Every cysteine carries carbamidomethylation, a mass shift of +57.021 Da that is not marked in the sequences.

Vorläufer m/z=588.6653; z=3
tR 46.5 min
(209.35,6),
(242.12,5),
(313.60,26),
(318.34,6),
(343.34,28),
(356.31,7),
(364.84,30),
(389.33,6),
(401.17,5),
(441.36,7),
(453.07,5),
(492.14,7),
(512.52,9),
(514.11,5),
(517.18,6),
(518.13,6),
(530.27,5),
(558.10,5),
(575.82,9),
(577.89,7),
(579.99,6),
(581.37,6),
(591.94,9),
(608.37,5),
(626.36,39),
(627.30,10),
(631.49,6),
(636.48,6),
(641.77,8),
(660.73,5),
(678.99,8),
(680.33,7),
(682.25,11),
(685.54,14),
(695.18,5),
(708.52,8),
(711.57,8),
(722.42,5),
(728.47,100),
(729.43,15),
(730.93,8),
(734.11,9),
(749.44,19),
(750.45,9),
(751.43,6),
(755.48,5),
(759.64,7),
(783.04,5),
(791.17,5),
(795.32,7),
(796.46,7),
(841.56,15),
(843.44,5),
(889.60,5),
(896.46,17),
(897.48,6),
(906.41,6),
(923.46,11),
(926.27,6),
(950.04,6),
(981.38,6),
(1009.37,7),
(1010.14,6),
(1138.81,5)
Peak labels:
| m/z | ion |
|---|---|
| 530.27 | y4 |
| 631.49 | y5 |
| 728.47 | y6 |
| 364.84 | y6^2 |
| 841.56 | y7 |
| 682.25 | b6 |
| 923.46 | b8 |
| 711.57 | y6-NH3 |
| 729.43 | y6 13C |
Rank 1: TSFFQALQIPTK[Carbamyl]IAR
P(correct): 85%
Mass error: +0.6 ppm; Intensity explained: 31%; Backbone bonds with an ion: 5 of 14; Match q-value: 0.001; Organism: Caenorhabditis elegans; Order not fixed by the main ion series: T1-A6, L7-Q8, K12-R15

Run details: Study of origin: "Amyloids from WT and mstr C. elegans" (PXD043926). The sample analysed here came from Caenorhabditis elegans. Proteins were subjected to digestion with trypsin. Acquisition details: instrument Orbitrap Fusion Lumos, fragmentation HCD. Low-resolution MS/MS; allow 0.5 m/z on fragment masses.